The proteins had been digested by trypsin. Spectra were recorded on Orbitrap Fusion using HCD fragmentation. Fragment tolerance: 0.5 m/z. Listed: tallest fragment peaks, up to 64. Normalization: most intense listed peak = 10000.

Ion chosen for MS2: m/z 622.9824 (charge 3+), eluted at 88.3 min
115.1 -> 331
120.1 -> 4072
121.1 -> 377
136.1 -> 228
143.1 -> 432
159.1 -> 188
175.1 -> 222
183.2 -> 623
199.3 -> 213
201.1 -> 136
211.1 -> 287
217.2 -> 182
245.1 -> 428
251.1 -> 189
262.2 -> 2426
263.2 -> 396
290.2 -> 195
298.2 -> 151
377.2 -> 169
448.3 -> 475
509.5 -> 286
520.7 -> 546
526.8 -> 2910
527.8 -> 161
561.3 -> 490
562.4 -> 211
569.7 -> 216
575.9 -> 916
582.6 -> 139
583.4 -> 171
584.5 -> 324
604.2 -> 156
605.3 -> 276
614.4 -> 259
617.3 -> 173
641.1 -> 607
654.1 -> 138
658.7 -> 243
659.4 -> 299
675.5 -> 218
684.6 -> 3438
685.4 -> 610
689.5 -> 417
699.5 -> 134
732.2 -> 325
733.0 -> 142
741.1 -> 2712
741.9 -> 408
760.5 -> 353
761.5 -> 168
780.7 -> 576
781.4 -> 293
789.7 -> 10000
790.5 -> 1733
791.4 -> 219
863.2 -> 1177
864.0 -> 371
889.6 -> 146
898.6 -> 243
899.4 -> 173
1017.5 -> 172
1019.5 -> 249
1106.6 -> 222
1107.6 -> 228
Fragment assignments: {"a2": 115.1, "F immonium": 120.1, "b2": 143.1, "y1": 175.1, "y2-NH3": 245.1, "y2": 262.2, "b3": 290.2, "y4": 448.3, "y5": 561.3, "y5 iso1": 562.4, "y10^2+": 584.5, "y11^2+": 641.1, "y12^2+": 684.6, "y6": 689.5, "y13^2+": 741.1, "y7": 760.5, "y7 iso1": 761.5, "y14^2+": 789.7, "y15^2+": 863.2, "y16^2+": 898.6, "b10": 1107.6}
Proposed peptide: AAFPLSLQQEAQIADSR with a sodium ion in place of a proton (+21.982 Da); the site is not settled
Probability correct: 90%
Alternatives: n/a